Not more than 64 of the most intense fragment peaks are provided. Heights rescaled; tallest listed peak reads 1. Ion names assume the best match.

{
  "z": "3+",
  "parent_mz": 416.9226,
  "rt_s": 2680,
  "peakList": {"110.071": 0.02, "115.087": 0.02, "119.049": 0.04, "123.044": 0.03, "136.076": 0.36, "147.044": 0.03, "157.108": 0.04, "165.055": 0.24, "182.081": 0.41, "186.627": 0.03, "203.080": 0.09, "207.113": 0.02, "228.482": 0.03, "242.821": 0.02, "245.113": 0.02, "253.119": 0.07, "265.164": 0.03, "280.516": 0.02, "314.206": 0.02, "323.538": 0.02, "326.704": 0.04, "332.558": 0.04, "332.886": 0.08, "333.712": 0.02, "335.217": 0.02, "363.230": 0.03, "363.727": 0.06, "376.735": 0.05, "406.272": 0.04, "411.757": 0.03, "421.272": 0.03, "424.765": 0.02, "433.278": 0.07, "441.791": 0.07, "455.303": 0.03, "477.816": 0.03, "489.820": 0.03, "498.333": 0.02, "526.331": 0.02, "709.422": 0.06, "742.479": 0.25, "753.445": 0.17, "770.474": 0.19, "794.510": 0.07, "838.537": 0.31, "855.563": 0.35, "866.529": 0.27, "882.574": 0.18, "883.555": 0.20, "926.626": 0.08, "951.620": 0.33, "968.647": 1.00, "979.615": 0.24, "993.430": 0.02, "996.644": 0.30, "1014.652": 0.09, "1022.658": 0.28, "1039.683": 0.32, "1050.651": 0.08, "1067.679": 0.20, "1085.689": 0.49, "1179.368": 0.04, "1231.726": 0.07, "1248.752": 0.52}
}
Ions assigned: a8 at 968.647 | precursor at 1248.752 | y1 at 182.081 | Imm-Y at 136.076 | a7 at 855.563 | a9 at 1039.683 | b8 at 996.644 | b7-NH3 at 866.529 | a6 at 742.479 | b8-NH3 at 979.615 | b9 at 1067.679 | b7 at 883.555 | b6 at 770.474 | b6-NH3 at 753.445 | b9-NH3 at 1050.651 | b7-H2O^2 at 433.278 | y2 at 253.119 | b6-H2O^2 at 376.735 | b5-NH3^2 at 326.704 | b2^2 at 157.108 | b8-H2O^2 at 489.820 | b5^2 at 335.217
Sequences that fit:
1. RRSLRTILAY: firm
Share of listed intensity explained: 62% | Backbone bonds with an ion: 6 of 9 | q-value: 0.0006 | Protein's organism: Homo sapiens

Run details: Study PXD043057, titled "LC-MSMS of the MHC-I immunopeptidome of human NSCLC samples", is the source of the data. Sample species: Homo sapiens. Sample conditions: material: lung tumor tissue; clinical group: non-small cell lung carcinoma; extract: MHC class I immunoprecipitation (W6/32), eluted peptides. No digest: the peptides were measured without adding a protease. What were the spectra measured on? orbitrap.